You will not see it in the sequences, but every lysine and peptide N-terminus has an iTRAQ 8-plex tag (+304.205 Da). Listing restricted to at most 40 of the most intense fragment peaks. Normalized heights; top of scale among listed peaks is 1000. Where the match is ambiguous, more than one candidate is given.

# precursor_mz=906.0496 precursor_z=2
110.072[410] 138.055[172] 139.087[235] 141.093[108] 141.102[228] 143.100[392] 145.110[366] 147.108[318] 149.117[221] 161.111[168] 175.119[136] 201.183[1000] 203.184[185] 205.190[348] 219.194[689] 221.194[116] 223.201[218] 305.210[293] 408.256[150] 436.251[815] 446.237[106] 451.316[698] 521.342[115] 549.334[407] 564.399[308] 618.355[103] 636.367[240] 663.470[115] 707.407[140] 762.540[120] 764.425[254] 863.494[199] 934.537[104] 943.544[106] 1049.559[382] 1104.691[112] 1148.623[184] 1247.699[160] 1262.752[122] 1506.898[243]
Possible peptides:
  MLSAGVADVVLK | confident, 99%
Modified residues: only the fixed ones
Error: -0.1 ppm
Intensity explained: 47%
Bonds covered: 11 of 11
Measured neutral mass: 1810.085 Da
Order taken from the database: none
Peaks accounted for: 305.210 intact tag, 408.256 a(1), 436.251 b(1), 451.316 y(1), 521.342 a(2), 549.334 b(2), 564.399 y(2), 618.355 b(3)-H2O, 636.367 b(3), 663.470 y(3), 707.407 b(4), 762.540 y(4), 764.425 b(5), 863.494 b(6), 934.537 b(7), 1049.559 b(8), 1104.691 y(8), 1148.623 b(9), 1247.699 b(10), 1262.752 y(10)

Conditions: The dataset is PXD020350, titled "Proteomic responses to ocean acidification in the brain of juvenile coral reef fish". The analysed material came from Acanthochromis polyacanthus. Conditions of this sample: material: whole brain; time: juvenile, 5 weeks old; extract: protein, tryptic peptides, SCX fractionated; mixed channels: control and elevated CO2 (short-term, long-term, inter-generational) for sensitive and tolerant parental phenotypes. Proteins were digested with trypsin. The spectra were recorded on Q Exactive HF.